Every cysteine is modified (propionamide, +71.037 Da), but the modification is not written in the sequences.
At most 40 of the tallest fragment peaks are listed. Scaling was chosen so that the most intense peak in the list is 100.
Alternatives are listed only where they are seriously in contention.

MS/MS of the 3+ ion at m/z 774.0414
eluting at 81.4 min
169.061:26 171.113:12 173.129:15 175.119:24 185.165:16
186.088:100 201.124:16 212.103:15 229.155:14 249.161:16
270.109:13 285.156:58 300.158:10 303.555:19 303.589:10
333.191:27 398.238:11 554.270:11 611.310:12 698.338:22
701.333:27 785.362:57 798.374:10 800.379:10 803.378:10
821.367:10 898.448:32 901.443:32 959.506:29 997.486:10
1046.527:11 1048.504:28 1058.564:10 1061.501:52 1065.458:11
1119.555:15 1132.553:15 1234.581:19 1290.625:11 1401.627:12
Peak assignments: 169.061 -> b2-NH3; 173.129 -> internal-LS-CO; 186.088 -> b2; 201.124 -> internal-LS; 285.156 -> b3; 333.191 -> y2; 398.238 -> b4; 611.310 -> y4; 698.338 -> y5; 701.333 -> y12-H2O++; 785.362 -> y6; 898.448 -> y7; 901.443 -> b9; 1061.501 -> y8; 1132.553 -> y9; 1290.625 -> y11; 1401.627 -> y12-H2O
First choice: GQVIDASMVEGTAYLSSFMWK [very high]
Modified residues: none; Chemical formula: C104H158N24O32S2; Precursor mass error: +4.7 ppm; Matched intensity: 61%; Bonds covered: 12 of 20; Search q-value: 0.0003; Stretches of unproven order: G1-Q2, D5-V9, G11-T12, F18-M19, W20-K21

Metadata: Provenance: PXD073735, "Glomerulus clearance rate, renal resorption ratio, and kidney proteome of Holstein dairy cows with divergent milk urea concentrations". Material from Bos taurus was analysed. The sample: strain: German Holstein; material: kidney cortex and medulla; medium: total mixed ration, 15% crude protein. Proteins were subjected to digestion with trypsin. Acquisition instrument: Q Exactive HF.